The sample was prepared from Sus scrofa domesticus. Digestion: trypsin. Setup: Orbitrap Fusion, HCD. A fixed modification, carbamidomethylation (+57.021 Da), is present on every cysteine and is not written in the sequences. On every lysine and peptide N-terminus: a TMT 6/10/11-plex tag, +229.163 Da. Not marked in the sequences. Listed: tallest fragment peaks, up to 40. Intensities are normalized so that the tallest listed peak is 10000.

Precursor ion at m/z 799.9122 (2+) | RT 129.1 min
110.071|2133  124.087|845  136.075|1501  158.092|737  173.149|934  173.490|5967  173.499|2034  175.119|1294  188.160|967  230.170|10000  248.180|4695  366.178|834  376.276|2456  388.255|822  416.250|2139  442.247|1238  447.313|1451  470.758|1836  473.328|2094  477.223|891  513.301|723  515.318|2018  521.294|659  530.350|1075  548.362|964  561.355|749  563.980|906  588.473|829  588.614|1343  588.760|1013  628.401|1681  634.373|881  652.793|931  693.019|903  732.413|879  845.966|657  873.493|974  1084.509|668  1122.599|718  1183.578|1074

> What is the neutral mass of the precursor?
1597.810 Da, calculated as (m/z − 1.00728) × 2.

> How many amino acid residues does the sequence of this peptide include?
Residue count: 11.

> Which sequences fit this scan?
{"WVIYTTEMNGR": "99%"}

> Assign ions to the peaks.
m/z 175.119: y1
m/z 477.223: y4
m/z 1084.509: y9
m/z 1183.578: y10
m/z 416.250: b1
m/z 515.318: b2
m/z 628.401: b3
m/z 1122.599: b7
m/z 158.092: y1-NH3
m/z 388.255: a1
m/z 136.075: immonium Y
m/z 230.170: whole tag